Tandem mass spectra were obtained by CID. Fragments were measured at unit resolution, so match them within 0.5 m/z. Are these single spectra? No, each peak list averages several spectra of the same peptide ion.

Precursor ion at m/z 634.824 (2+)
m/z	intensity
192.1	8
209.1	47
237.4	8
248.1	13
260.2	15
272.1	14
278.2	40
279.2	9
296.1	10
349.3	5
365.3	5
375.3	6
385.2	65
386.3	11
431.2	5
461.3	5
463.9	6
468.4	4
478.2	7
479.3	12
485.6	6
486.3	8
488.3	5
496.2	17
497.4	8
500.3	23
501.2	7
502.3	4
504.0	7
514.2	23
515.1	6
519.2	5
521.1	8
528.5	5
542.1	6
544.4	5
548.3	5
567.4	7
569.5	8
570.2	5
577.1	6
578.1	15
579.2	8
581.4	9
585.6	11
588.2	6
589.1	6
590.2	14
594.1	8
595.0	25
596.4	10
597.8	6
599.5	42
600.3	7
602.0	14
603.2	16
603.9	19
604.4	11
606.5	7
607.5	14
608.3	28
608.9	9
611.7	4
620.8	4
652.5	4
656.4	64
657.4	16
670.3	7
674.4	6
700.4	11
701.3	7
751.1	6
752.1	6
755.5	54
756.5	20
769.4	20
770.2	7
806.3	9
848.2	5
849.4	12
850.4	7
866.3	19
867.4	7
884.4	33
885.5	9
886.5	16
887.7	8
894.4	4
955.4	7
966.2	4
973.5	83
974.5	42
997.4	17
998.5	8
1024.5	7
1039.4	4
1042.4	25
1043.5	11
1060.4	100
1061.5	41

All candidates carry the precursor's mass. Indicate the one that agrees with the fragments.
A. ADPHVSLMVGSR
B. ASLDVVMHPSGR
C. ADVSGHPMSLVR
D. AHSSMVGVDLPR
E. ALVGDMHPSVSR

Candidate D: AHSSMVGVDLPR. b and y ions matched to peaks: 6 for A, 6 for B, 3 for C, 16 for D and 2 for E.

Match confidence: confident, 99%
Marked peaks: 272.1 [y2+], 385.2 [y3+], 500.3 [y4+], 656.4 [y6+], 755.5 [y7+], 886.5 [y8+], 973.5 [y9+], 1060.4 [y10+], 209.1 [b2+], 296.1 [b3+], 514.2 [b5+], 670.3 [b7+], 769.4 [b8+], 884.4 [b9+], 997.4 [b10+], 278.2 [b3-H2O+], 365.3 [b4-H2O+], 496.2 [b5-H2O+], 866.3 [b9-H2O+], 486.3 [a5+], 599.5 [y5+ or y11++], 386.3 [y3+ 13C], 497.4 [b5-H2O+ 13C], 501.2 [y4+ 13C], 515.1 [b5+ 13C], 657.4 [y6+ 13C], 756.5 [y7+ 13C], 867.4 [b9-H2O+ 13C], 885.5 [b9+ 13C], 974.5 [y9+ 13C], 998.5 [b10+ 13C], 1061.5 [y10+ 13C]